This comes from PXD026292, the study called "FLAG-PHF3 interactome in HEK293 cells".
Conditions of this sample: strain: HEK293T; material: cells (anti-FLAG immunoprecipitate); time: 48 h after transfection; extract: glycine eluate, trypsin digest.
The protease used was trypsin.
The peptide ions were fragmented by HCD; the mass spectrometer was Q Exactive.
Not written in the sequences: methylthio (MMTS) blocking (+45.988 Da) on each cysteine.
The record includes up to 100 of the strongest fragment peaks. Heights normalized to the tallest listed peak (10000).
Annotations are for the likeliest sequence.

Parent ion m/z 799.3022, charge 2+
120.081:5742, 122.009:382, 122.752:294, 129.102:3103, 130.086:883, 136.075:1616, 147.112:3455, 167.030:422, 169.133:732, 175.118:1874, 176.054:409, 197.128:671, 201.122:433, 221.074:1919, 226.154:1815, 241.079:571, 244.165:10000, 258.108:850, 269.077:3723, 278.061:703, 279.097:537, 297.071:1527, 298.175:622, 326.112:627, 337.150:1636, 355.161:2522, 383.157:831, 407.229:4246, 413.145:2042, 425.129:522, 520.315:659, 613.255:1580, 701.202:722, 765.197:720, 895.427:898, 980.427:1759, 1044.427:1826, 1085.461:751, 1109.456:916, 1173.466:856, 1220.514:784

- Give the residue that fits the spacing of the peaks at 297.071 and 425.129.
  The residue mass of glutamine (Q) is 128.059, which matches the gap of 128.058.

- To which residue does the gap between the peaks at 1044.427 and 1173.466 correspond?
  Gap: 129.039 | Match: glutamate (E) | Residue mass: 129.043

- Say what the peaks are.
  147.11 y1, 244.17 y2, 407.23 y3, 520.32 y4, 895.43 y7, 1044.43 y8, 1173.47 y9, 297.07 b2, 425.13 b3, 129.10 y1-H2O, 130.09 y1-NH3, 226.15 y2-H2O, 980.43 y8-CH4SO, 269.08 a2, 258.11 internal QE, 278.06 internal CQ, 120.08 imm. F, 136.08 imm. Y

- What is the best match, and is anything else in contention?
  FCQECNNM[+15.9949]LYPK
Confidence: firm